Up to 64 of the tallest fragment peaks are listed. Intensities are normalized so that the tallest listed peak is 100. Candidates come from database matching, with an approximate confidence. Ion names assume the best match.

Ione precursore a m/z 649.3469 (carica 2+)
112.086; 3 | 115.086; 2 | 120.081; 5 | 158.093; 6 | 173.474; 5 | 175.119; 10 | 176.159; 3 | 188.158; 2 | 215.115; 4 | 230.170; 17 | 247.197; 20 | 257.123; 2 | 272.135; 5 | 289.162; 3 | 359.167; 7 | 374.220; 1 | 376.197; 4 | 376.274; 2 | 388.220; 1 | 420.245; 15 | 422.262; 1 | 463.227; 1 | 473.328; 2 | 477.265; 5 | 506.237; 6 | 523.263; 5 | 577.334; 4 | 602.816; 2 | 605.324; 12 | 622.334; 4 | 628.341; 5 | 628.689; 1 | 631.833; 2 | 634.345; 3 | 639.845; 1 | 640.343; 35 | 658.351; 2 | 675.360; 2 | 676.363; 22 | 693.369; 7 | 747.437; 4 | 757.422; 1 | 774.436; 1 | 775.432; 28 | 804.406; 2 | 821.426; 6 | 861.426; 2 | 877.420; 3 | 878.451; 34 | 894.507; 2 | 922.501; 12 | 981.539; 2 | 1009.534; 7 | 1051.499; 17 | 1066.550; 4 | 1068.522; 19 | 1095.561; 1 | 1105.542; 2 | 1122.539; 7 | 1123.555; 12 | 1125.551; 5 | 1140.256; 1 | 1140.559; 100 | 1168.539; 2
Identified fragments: 175.12: y1; 289.16: y3; 376.20: y4; 523.26: y5; 622.33: y6; 693.37: y7; 821.43: y8; 878.45: y9; 420.25: b1; 477.27: b2; 605.32: b3; 676.36: b4; 775.43: b5; 922.50: b6; 1009.53: b7; 1066.55: b8; 158.09: y1-NH3; 215.12: y2-NH3; 272.14: y3-NH3; 359.17: y4-NH3; 506.24: y5-NH3; 675.36: y7-H2O; 804.41: y8-NH3; 861.43: y9-NH3; 658.35: b4-H2O; 757.42: b5-H2O; 577.33: a3; 747.44: a5; 894.51: a6; 981.54: a7; 640.34: parent-H2O++; 257.12: int(GQA); 112.09: imm. R-NH3; 120.08: imm. F; 230.17: intact tag
ID: (+229.16)-W(+3.99)GQAVFSGGR
Match confidence: 0.90
Theoretical neutral mass: 1296.6778 Da
Bonds covered: 9 of 9
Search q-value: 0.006
Taxon: Chlamydomonas reinhardtii

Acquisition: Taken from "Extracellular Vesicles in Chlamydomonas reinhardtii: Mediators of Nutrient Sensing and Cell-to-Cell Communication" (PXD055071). The sample under study is from Chlamydomonas reinhardtii. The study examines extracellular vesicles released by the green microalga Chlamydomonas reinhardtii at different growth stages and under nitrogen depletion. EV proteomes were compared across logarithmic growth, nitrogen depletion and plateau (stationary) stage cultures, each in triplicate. The protease here was trypsin. The instrument in this experiment was Orbitrap Fusion; ions were fragmented by HCD.